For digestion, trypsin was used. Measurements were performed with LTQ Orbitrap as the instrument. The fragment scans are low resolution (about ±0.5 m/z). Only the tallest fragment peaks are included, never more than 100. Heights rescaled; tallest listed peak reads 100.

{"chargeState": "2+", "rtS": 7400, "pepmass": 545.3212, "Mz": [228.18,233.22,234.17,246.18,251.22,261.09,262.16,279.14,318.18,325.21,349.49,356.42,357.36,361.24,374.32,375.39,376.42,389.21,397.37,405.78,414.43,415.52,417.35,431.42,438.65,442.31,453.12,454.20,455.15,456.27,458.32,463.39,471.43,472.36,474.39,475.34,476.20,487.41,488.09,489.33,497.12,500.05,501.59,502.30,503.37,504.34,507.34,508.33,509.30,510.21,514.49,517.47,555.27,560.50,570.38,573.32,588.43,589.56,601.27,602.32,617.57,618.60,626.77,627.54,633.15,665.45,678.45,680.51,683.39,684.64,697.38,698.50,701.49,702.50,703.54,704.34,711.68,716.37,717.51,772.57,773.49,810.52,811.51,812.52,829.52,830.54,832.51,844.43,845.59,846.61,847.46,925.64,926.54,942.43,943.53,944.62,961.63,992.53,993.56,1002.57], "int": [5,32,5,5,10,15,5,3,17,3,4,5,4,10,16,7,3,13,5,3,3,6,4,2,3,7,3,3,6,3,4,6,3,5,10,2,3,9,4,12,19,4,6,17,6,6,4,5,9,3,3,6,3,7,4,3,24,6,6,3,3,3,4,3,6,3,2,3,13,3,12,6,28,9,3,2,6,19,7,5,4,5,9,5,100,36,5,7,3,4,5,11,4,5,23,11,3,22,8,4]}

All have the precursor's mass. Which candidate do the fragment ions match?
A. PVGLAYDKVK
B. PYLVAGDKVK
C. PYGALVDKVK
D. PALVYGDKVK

Candidate C, PYGALVDKVK.

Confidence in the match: high, 99%
Fragment assignments: 228.18 y2-H2O; 233.22 a2; 246.18 y2; 261.09 b2; 318.18 b3; 361.24 a4; 374.32 y3; 389.21 b4; 489.33 y4; 497.12 y9++; 502.30 b5; 503.37 b5 M+1; 570.38 y5-H2O; 588.43 y5; 589.56 y5 M+1; 601.27 b6; 602.32 b6 M+1; 683.39 y6-H2O; 701.49 y6; 702.50 y6 M+1; 716.37 b7; 717.51 b7 M+1; 772.57 y7; 811.51 y8-H2O; 829.52 y8; 830.54 y8 M+1; 844.43 b8; 845.59 b8 M+1; 925.64 b9-H2O; 943.53 b9; 944.62 b9 M+1; 992.53 y9; 993.56 y9 M+1